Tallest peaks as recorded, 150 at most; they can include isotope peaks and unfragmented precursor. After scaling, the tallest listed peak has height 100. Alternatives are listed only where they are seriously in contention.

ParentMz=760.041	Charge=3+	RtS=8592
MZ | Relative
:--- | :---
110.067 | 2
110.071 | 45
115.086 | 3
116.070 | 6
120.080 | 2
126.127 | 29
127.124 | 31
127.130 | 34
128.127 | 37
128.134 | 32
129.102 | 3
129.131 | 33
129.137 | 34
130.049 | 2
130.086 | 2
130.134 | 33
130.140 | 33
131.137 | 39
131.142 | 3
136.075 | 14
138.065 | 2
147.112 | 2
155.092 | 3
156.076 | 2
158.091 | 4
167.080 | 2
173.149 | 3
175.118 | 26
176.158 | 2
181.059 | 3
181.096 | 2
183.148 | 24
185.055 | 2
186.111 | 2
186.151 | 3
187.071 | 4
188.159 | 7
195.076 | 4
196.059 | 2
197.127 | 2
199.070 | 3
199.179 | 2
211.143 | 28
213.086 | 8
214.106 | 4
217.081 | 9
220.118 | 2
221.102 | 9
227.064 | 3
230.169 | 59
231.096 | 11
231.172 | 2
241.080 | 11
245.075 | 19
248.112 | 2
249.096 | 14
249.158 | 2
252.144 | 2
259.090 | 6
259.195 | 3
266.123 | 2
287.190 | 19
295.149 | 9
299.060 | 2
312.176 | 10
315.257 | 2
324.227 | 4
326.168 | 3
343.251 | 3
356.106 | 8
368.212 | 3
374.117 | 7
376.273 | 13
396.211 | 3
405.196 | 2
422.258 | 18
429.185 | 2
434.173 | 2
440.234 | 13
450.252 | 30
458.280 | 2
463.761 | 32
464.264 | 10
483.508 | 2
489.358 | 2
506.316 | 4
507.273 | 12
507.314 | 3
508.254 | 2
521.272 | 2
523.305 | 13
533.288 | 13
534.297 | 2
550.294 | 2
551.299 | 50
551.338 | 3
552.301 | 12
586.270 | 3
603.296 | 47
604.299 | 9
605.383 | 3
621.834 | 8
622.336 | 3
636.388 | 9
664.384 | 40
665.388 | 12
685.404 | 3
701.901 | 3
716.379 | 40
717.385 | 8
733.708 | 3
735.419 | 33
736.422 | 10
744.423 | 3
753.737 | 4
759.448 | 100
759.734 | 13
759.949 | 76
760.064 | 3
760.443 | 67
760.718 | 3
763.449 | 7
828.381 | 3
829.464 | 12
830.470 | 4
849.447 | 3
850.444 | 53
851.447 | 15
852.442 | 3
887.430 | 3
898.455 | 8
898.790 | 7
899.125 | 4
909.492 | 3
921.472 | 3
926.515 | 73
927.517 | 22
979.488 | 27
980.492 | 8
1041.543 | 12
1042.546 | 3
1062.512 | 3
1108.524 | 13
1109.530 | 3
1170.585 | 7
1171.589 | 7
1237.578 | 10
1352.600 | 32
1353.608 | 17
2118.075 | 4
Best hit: [TMT6plex]-GYTLADEEEDPLIYQHR
How sure: 99%
Runners-up: none
PTMs: a TMT 6/10/11-plex tag on the N-terminus
Calculated mass: 2277.1116 Da
Bonds covered: 16 of 16
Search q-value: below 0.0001
Observed mass: 2277.101 Da
Order not shown by the fragments: none
What each peak is: imm H = 110.071, reporter = 126.127, reporter = 127.124, reporter = 127.130, reporter = 128.127, reporter = 128.134, reporter = 129.131, reporter = 129.137, reporter = 130.134, reporter = 130.140, reporter = 131.137, reporter = 131.142, imm Y = 136.075, y1-17 = 158.091, y1 = 175.118, PL-28 internal = 183.148, AD internal = 187.071, PL internal = 211.143, DP internal = 213.086, DE-28 internal = 217.081, DE-18 internal = 227.064, cleaved tag = 230.169, EE-28 internal = 231.096, cleaved tag isotope = 231.172, EE-18 internal = 241.080, DE internal = 245.075, EE internal = 259.090, a1 = 259.195, QH internal = 266.123, b1 = 287.190, y2-17 = 295.149, y2 = 312.176, PLI internal = 324.227, DPL internal = 326.168, DEE-18 internal = 356.106, DEE internal = 374.117, a2 = 422.258, YQH internal = 429.185, y3 = 440.234, b2 = 450.252, y7(2+) = 463.761, y7(2+) isotope = 464.264, y8(2+) = 521.272, a3 = 523.305, b3-18 = 533.288, b3 = 551.299, b3 isotope = 552.301, y4-17 = 586.270, y4 = 603.296, y4 isotope = 604.299, a4 = 636.388, b4 = 664.384, b4 isotope = 665.388, y5 = 716.379, y5 isotope = 717.385, b5 = 735.419, b5 isotope = 736.422, y6 = 829.464, y6 isotope = 830.470, b6 = 850.444, b6 isotope = 851.447, y7-17 = 909.492, y7 = 926.515, y7 isotope = 927.517, b7 = 979.488, b7 isotope = 980.492, y8 = 1041.543, y8 isotope = 1042.546, b8 = 1108.524, b8 isotope = 1109.530, y9 = 1170.585, y9 isotope = 1171.589, b9 = 1237.578, b10 = 1352.600, b10 isotope = 1353.608

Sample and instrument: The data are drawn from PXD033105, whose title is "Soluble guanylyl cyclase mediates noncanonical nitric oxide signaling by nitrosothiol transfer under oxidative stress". The study covers Mus musculus and Rattus norvegicus. Peptides were produced with trypsin as the protease. Measurements were performed with Q Exactive HF as the instrument.